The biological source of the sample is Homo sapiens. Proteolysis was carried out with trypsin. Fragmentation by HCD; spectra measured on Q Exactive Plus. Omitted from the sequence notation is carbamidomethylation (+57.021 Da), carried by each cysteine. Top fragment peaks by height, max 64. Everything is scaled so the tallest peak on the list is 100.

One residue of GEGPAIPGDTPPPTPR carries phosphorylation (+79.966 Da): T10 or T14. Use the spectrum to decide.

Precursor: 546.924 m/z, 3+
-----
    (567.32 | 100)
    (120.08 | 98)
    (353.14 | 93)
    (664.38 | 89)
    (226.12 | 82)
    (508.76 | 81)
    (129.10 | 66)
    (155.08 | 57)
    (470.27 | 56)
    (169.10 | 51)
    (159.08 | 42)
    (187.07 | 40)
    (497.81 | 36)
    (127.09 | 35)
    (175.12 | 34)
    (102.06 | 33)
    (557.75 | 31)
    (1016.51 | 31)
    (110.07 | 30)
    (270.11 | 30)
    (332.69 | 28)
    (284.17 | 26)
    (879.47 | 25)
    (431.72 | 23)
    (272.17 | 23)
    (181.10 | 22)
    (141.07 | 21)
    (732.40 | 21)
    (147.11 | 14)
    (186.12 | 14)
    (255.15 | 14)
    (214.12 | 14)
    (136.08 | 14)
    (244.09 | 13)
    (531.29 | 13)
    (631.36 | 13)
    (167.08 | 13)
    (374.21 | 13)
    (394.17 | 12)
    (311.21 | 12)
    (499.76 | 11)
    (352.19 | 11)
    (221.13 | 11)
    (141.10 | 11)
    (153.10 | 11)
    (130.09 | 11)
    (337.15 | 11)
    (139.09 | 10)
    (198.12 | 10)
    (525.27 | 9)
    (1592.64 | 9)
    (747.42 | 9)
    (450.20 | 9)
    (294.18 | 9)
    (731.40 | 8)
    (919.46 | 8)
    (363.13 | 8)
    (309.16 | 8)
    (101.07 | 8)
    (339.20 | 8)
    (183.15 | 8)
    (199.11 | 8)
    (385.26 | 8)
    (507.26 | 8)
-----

Fits T10, not T14: y4 at 470.27, y5 at 567.32 and y6 at 664.38. The modified residue is T10: GEGPAIPGDT(ph)PPPTPR.

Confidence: confident, 99%
Peak annotations:
102.06	imm. E
127.09	internal GP-CO
141.10	internal PA-CO
155.08	internal GP
159.08	a2
169.10	internal PA
175.12	y1
181.10	internal PT-H2O
187.07	b2
199.11	internal PT
226.12	internal GPA
244.09	b3
255.15	y2-NH3
270.11	internal PGD
272.17	y2
284.17	y5++
332.69	y6++
339.20	internal GPAI
374.21	y7-H3PO4++
394.17	b5-H2O
431.72	y8-H3PO4++
470.27	y4
507.26	b6-H2O
508.76	y10-H3PO4++
525.27	b6
557.75	y10++
567.32	y5
664.38	y6
919.46	y9-H3PO4
1016.51	y10-H3PO4